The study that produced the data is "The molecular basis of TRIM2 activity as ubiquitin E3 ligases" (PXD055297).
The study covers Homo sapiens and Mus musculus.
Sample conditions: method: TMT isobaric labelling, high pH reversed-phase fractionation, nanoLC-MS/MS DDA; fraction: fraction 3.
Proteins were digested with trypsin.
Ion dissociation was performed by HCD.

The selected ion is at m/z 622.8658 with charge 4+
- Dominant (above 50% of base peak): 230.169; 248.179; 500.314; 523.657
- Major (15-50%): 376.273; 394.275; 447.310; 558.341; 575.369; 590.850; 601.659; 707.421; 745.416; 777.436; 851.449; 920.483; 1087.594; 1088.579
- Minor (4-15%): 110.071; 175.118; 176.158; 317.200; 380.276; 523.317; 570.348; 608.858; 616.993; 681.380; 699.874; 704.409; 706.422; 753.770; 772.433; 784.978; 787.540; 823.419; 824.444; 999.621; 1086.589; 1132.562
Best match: (tmt)-SLK(tmt)PDK(tmt)PDSEEQAK(tmt) (very high, 99%)
PTMs: a TMT 6/10/11-plex tag on the N-terminus, a TMT 6/10/11-plex tag on K3, a TMT 6/10/11-plex tag on K6 and a TMT 6/10/11-plex tag on K14
Monoisotopic mass: 2487.4356 Da
Intensity explained: 60%
Identified fragments: 376.273 y1, 447.310 y2, 575.369 y3, 704.409 y4, 920.483 y6, 1132.562 y8, 745.416 y9++, 851.449 y11++, 317.200 b1, 787.540 b3, 394.275 b3++, 999.621 b5, 500.314 b5++, 784.978 b8++, 523.657 b8+++, 681.380 b12+++, 558.341 y3-NH3, 230.169 cleaved tag